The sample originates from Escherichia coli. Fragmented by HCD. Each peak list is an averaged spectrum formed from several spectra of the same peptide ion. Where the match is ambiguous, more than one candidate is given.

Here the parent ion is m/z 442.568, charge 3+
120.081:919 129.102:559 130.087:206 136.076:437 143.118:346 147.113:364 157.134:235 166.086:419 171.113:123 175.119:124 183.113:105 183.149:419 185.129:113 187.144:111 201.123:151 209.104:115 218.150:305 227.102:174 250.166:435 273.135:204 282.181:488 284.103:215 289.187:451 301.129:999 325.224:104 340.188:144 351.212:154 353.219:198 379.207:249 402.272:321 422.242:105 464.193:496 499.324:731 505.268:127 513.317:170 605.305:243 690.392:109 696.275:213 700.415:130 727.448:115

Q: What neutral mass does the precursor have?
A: It comes to 1324.682 Da, via (m/z − 1.00728) × 3.

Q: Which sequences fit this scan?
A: YHYYSLPLAAK
ID confidence: 99%

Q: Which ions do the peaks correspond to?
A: 147.113 [y1]; 218.150 [y2]; 289.187 [y3]; 402.272 [y4]; 499.324 [y5]; 250.166 [y5²⁺]; 301.129 [b2]; 464.193 [b3]; 129.102 [y1-H2O]; 130.087 [y1-NH3]; 201.123 [y2-NH3]; 696.275 [b5-H2O]; 273.135 [a2]; 157.134 [internal LA-CO]; 185.129 [internal LA]; 282.181 [internal PLA]; 353.219 [internal PLAA]; 136.076 [immonium Y]

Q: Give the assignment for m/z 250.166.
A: Assignment for m/z 250.166: y5²⁺, i.e. the last 5 residues (PLAAK), charge 2+.

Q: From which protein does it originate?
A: Aconitate hydratase A (acnA, P25516), residues 20 to 30.

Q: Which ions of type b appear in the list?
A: b2 and b3.